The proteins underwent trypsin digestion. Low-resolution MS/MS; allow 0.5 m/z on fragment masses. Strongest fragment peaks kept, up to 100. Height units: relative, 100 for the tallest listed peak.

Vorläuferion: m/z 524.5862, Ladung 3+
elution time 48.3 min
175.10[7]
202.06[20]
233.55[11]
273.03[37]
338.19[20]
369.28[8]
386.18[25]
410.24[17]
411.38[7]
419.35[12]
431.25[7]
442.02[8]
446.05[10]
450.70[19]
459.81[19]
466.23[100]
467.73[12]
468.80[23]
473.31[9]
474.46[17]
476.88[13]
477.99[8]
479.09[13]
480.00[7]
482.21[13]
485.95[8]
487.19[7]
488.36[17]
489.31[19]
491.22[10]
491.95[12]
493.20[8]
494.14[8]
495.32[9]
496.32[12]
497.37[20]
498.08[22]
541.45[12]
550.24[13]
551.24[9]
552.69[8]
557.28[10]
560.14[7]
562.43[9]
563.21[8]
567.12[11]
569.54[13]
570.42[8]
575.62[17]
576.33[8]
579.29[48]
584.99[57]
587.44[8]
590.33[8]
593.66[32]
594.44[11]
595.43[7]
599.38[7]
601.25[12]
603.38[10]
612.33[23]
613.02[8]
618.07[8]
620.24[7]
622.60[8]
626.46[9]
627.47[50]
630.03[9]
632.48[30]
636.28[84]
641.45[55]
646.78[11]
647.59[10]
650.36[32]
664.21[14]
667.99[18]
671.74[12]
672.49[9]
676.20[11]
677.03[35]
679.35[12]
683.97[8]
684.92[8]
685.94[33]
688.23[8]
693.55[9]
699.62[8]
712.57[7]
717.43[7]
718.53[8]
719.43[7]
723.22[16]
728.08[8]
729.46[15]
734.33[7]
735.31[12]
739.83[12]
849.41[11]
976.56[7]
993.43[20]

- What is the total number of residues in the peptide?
  Residues: 14.

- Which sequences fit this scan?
  NSAISFDNSGIQYR
Est. probability: 99%

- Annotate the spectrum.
  175.10	y(1)
338.19	y(2)
466.23	y(3)
579.29	y(4)
636.28	y(5)
723.22	y(6)
419.35	y(7)++
476.88	y(8)++
550.24	y(9)++
593.66	y(10)++
650.36	y(11)++
685.94	y(12)++
729.46	y(13)++
202.06	b(2)
273.03	b(3)
386.18	b(4)
473.31	b(5)
620.24	b(6)
735.31	b(7)
849.41	b(8)
468.80	b(9)++
993.43	b(10)
497.37	b(10)++
618.07	b(12)++
641.45	y(11)-H2O++

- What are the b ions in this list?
  b2, b3, b4, b5, b6, b7, b8, b9, b10 and b12.

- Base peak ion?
  Peak m/z 466.23 -> y(3): the last 3 residues (QYR), charge 1+.

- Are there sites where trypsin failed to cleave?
  Missed sites: 0.

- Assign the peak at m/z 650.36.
  m/z 650.36 = y(11)++; the last 11 residues (ISFDNSGIQYR), charge 2+.